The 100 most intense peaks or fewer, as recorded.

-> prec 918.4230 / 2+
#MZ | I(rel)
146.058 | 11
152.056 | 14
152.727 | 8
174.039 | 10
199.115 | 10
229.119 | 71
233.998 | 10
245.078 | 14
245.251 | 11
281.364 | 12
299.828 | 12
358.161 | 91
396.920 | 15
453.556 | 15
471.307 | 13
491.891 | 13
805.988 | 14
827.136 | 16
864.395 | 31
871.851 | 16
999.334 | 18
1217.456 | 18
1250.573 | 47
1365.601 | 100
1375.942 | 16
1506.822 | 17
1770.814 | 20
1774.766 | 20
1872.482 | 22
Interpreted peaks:
864.395 y7
1250.573 y11
1365.601 y12 +D
229.119 b2 +ID
358.161 b3 +E
245.078 internal-DE
Call: IDEIDGTEVEETQTEK
How sure: highly likely, 90%
Other contenders: -
Modifications: none; Molecular formula: C75H122N18O35; Calculated monoisotopic mass: 1834.8320 Da; Cleavages seen: 5 of 15; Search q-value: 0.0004; Protein: Zinc finger CCCH domain-containing protein 8 (Zc3h8, Q9JJ48); Location: 27-42; Species: Mus musculus; Observed mass: 1834.831 Da

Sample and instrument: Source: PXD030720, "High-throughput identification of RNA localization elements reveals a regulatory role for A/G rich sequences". Sample: Mus musculus. Proteolytic enzyme: trypsin. What were the spectra measured on? Q Exactive HF. Where isotope peaks gave a fragment's charge, it was converted to its singly charged m/z.